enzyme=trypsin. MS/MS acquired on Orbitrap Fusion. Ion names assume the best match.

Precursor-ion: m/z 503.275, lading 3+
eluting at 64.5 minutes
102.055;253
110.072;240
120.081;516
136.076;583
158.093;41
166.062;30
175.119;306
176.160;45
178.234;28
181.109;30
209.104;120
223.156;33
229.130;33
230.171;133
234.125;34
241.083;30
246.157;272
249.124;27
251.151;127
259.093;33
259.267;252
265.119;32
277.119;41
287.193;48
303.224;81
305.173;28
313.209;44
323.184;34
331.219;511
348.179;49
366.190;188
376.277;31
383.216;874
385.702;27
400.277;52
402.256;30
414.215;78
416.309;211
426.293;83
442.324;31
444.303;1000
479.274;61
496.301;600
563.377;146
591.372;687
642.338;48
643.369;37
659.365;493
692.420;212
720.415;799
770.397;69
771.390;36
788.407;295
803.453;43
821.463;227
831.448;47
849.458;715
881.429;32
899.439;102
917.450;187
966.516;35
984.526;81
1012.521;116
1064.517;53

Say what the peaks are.
y1 +R	175.119
y2 +A	246.157
y3 +H	383.216
y4 +L	496.301
y5 +Y	659.365
y6 +E	788.407
y7 +E	917.450
y8 +F	1064.517
b1 +[+229.1629]-T	331.219
b2 +I	444.303
b3 +F	591.372
b4 +E	720.415
b5 +E	849.458
b6 +Y	1012.521
y1-NH3	158.093
y2-NH3	229.130
y3-NH3	366.190
y4-NH3	479.274
y5-NH3	642.338
y6-H2O	770.397
y6-H2O++	385.702
y7-H2O	899.439
b2-H2O	426.293
b5-H2O	831.448
a1	303.224
a2	416.309
a3	563.377
a4	692.420
a5	821.463
a6	984.526
internal HA-CO	181.109
internal HA	209.104
internal LH-CO	223.156
internal EE-H2O	241.083
internal FE-CO	249.124
internal LH	251.151
internal EE	259.093
internal FE	277.119
internal YLH	414.215
immonium E	102.055
immonium H	110.072
immonium F	120.081
immonium Y	136.076
intact tag	230.171

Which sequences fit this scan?
[+229.1629]-TIFEEYLHAR
Reliability: near certain, 99%

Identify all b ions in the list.
b1, b2, b3, b4, b5 and b6.

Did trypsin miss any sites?
Zero missed sites.